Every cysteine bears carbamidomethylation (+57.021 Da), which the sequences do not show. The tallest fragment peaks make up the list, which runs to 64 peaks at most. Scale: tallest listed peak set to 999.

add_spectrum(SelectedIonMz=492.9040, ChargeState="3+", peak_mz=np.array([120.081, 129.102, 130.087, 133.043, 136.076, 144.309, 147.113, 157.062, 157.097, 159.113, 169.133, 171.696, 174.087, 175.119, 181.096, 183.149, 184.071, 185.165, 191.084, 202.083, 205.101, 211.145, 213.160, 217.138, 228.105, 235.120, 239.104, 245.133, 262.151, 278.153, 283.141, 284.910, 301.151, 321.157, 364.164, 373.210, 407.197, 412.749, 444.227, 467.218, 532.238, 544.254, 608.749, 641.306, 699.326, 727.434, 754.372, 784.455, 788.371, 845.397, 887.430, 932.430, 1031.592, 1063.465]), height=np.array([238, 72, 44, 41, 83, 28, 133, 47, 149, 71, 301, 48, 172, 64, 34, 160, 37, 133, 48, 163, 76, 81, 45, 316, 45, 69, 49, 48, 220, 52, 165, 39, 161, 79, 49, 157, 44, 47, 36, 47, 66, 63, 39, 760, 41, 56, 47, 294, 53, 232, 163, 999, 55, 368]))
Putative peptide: NSVLMSGFPHEMK
Est. probability: 0.65
Competing matches: NSVIMSGFPHEMK (prob. 0.35)
Neutral mass: 1475.690 Da
Peak assignments (top candidate): 120.08 [imm F] | 129.10 [y1-H2O] | 130.09 [y1-NH3] | 147.11 [y1] | 174.09 [a2] | 184.07 [b2-H2O] | 185.17 [int(VL-CO)] | 202.08 [b2] | 213.16 [int(VL)] | 217.14 [int(LM-CO)] | 235.12 [int(PH)] | 245.13 [int(LM)] | 278.15 [y2] | 283.14 [b3-H2O] | 301.15 [b3] | 321.16 [y5++] | 364.16 [int(PHE)] | 407.20 [y3] | 532.24 [y9++] | 544.25 [y4] | 641.31 [y5] | 788.37 [y6] | 845.40 [y7] | 932.43 [y8] | 1063.47 [y9]

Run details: Organisms in this study: Spodoptera frugiperda and Trichoplusia ni. Experimental condition: strain: High Five; material: cells; extract: tryptic peptides, high pH reversed-phase prefractionated; method: MaxQuant Andromeda peak list, HCD FTMS. Proteins were proteolysed with trypsin. The peak lists were processed by MaxQuant, which moves fragments of known charge to their 1+ m/z.